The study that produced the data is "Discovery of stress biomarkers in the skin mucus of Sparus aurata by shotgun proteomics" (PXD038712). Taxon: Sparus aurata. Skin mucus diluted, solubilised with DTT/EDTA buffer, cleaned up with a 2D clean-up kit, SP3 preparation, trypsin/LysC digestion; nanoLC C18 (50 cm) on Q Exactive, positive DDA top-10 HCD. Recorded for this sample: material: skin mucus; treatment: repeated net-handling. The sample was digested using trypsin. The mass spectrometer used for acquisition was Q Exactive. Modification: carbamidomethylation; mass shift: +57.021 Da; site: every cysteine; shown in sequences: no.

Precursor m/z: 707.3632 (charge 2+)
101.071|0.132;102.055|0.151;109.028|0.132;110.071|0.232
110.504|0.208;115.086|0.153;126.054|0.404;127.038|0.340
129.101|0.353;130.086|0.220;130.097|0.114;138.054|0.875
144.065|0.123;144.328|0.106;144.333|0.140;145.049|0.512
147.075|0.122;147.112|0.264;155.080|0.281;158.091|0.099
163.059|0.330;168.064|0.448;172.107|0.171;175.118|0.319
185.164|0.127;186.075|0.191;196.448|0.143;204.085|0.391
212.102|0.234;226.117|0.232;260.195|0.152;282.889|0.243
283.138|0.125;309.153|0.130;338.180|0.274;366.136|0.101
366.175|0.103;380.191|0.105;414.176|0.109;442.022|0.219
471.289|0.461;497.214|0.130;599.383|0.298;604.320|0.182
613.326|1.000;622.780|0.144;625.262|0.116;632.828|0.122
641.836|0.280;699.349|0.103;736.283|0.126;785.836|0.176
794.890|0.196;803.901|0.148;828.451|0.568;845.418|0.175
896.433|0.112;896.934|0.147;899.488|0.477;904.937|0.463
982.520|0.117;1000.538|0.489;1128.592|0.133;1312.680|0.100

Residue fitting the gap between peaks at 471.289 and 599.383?
Gap of 128.094 observed, consistent with residue mass 128.095 for lysine (K).

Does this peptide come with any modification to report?
No, there is none to report.

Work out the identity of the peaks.
y1-18 = 129.101; y1-17 = 130.086; y1 = 147.112; int. GPG = 212.102; int. PGA = 226.117; y2 = 260.195; int. GPGA = 283.138; b5 = 414.176; y4 = 471.289; b6-18 = 497.214; y5 = 599.383; y13-18^2 = 604.320; y13^2 = 613.326; y14-18^2 = 632.828; y14^2 = 641.836; y8 = 828.451; y9 = 899.488; y10-18 = 982.520; y10 = 1000.538; y12 = 1128.592

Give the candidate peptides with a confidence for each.
- MGPGATAGGDKPNLK (0.99)

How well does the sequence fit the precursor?
The deviation from the calculated m/z of 707.3614 is +2.6 ppm.